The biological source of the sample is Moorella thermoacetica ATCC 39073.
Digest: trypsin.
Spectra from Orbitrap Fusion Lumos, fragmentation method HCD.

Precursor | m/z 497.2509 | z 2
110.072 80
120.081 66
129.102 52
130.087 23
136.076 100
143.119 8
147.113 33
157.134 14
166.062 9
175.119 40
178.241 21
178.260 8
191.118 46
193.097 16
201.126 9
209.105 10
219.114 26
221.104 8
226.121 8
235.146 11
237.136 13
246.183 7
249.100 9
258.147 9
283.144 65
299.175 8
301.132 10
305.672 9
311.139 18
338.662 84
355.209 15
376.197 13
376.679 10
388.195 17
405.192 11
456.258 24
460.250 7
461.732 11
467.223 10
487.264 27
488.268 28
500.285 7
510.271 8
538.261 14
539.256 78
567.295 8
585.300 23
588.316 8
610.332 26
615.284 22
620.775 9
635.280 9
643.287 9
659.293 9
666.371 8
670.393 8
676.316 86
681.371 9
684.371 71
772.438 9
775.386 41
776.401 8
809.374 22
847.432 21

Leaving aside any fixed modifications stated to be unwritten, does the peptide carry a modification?
None.

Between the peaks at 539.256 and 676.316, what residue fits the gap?
Here the gap is 137.060, a match for histidine (H) with its residue mass of 137.059.

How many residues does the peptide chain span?
The peptide has 8 residues.

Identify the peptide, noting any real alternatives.
AFVHYNSR
Estimated probability: 0.99

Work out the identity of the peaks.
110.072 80 imm. H
120.081 66 imm. F
129.102 52 unassigned
130.087 23 unassigned
136.076 100 imm. Y
143.119 8 unassigned
147.113 33 unassigned
157.134 14 unassigned
166.062 9 unassigned
175.119 40 y1
178.241 21 unassigned
178.260 8 unassigned
191.118 46 a2
193.097 16 unassigned
201.126 9 unassigned
209.105 10 unassigned
219.114 26 b2
221.104 8 unassigned
226.121 8 unassigned
235.146 11 unassigned
237.136 13 internal VH
246.183 7 unassigned
249.100 9 unassigned
258.147 9 unassigned
283.144 65 unassigned
299.175 8 unassigned
301.132 10 internal HY
305.672 9 unassigned
311.139 18 unassigned
338.662 84 y5^2+
355.209 15 unassigned
376.197 13 y3
376.679 10 unassigned
388.195 17 y6^2+
405.192 11 unassigned
456.258 24 unassigned
460.250 7 unassigned
461.732 11 y7^2+
467.223 10 unassigned
487.264 27 unassigned
488.268 28 unassigned
500.285 7 unassigned
510.271 8 unassigned
538.261 14 unassigned
539.256 78 y4
567.295 8 unassigned
585.300 23 unassigned
588.316 8 unassigned
610.332 26 unassigned
615.284 22 unassigned
620.775 9 unassigned
635.280 9 unassigned
643.287 9 unassigned
659.293 9 y5-17
666.371 8 unassigned
670.393 8 unassigned
676.316 86 y5
681.371 9 unassigned
684.371 71 unassigned
772.438 9 unassigned
775.386 41 y6
776.401 8 unassigned
809.374 22 unassigned
847.432 21 unassigned
Likely interfering peptide: FYVETHAK [z=2] - 147.113 y1; 311.139 b2; 355.209 y3; 456.258 y4; 585.300 y5; 684.371 y6; 847.432 y7